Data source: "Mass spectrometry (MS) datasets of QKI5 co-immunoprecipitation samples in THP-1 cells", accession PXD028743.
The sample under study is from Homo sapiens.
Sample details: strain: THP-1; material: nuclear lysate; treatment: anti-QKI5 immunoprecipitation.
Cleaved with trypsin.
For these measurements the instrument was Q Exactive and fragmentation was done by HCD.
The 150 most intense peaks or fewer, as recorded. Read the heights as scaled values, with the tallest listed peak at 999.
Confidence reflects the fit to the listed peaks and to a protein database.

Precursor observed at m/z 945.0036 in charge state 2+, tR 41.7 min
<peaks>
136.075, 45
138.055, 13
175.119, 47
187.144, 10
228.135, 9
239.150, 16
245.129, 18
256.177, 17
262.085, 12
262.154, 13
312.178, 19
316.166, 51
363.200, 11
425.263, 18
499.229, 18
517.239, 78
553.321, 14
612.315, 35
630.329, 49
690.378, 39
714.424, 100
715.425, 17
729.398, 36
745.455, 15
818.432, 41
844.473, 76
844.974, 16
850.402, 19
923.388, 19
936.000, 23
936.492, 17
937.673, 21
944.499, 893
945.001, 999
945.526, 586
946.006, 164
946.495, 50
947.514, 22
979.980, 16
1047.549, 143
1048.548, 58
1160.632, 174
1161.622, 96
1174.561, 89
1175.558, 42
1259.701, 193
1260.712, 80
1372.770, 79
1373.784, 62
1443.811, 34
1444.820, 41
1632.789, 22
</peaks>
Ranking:
1. GGSPFAIVITQQHQIHR, 90%
Mods: none
Theoretical neutral mass: 1888.0068 Da
Precursor mass error: -7.5 ppm
Bond coverage: 12 of 16
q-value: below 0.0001
Organism: Homo sapiens
Precursor neutral mass: 1887.993 Da
Ions assigned: y1 = 175.119, int(PF) = 245.129, y2 = 312.178, int(PFA) = 316.166, y3 = 425.263, b6-H2O = 499.229, b6 = 517.239, y4 = 553.321, b7-H2O = 612.315, b7 = 630.329, y5 = 690.378, b8 = 729.398, y6 = 818.432, y14²⁺ = 844.473, y14²⁺ iso1 = 844.974, precursor-H2O²⁺ = 936.000, y8 = 1047.549, y8 iso1 = 1048.548, y9 = 1160.632, y10 = 1259.701, y10 iso1 = 1260.712, y11 = 1372.770, y11 iso1 = 1373.784, y12 = 1443.811, y12 iso1 = 1444.820